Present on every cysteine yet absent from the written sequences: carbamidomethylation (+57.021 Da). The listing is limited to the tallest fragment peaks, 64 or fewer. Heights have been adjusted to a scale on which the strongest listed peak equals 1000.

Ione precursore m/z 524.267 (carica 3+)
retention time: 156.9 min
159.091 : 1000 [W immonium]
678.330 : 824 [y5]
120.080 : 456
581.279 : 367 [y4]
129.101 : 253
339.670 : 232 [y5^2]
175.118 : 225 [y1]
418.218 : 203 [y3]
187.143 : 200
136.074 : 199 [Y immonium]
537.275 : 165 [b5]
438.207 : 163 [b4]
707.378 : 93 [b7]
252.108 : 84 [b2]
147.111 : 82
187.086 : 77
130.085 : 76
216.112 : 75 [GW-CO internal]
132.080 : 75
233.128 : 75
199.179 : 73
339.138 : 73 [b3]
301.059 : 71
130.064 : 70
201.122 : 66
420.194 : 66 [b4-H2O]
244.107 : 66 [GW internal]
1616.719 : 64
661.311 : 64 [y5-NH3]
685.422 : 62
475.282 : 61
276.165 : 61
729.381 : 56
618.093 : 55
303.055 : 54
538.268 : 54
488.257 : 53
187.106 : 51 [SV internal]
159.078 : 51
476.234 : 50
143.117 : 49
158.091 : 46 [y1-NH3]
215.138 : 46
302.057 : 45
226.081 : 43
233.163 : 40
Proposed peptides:
- HNSVVLGWPYGWR - 0.99
Explained intensity: 62%
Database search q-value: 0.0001
Precursor neutral mass: 1569.779 Da

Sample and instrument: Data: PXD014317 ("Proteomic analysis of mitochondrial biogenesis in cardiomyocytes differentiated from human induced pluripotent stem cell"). The study covers Homo sapiens and Mus musculus. Isolated mitochondria lysed in 4% SDS Tris buffer; 15 µg protein run on SDS-PAGE, whole lane excised, in-gel trypsin digestion, C18 desalting; LC-MS/MS on Q Exactive. Sample details: material: iPSC-derived cardiomyocytes; time: day 115 of differentiation; extract: mitochondria-enriched protein extract. The peptides result from digestion with trypsin. Note that the instrument was Q Exactive.